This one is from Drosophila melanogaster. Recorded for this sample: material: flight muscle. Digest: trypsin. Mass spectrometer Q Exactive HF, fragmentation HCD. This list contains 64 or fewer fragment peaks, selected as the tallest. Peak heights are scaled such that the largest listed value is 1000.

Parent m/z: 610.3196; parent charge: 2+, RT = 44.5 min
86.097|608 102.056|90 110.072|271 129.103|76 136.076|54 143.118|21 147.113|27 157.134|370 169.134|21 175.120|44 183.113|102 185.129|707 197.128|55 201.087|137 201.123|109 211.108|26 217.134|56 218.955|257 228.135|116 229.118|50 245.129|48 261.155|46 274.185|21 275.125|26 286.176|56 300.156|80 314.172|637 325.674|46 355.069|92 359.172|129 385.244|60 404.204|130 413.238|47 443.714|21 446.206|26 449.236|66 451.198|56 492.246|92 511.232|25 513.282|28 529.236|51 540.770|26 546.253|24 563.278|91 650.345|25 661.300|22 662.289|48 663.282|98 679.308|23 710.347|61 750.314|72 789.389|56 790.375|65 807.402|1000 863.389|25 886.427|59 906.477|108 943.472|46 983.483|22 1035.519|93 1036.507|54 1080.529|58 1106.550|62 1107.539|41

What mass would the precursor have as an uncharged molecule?
A neutral mass of 1218.625 Da follows from (m/z − 1.00728) × 2.

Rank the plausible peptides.
IAEVPFNSTNK - very strong

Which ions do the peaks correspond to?
86.097 is immonium L/I | 102.056 is immonium E | 129.103 is y1-H2O | 147.113 is y1 | 157.134 is a2 | 169.134 is int(VP-CO) | 185.129 is b2 | 197.128 is int(VP) | 201.087 is int(AE) | 201.123 is int(EV-CO) | 211.108 is int(EV-H2O) | 217.134 is int(PF-CO) | 229.118 is int(EV) | 245.129 is int(PF) | 261.155 is y2 | 286.176 is a3 | 300.156 is int(AEV) | 314.172 is b3 | 359.172 is int(PFN) | 385.244 is a4 | 404.204 is y7++ | 413.238 is b4 | 446.206 is int(PFNS) | 449.236 is y4 | 546.253 is y5-NH3 | 563.278 is y5 | 710.347 is y6 | 789.389 is y7-H2O | 790.375 is y7-NH3 | 807.402 is y7 | 906.477 is y8 | 1035.519 is y9 | 1106.550 is y10
Further peaks fit a co-eluting peptide: HIYVHVPPPEQEEVR (3+), giving 175.120 is y1 | 513.282 is b4 | 650.345 is b5 | 886.427 is y7 | 983.483 is y8 | 1080.529 is y9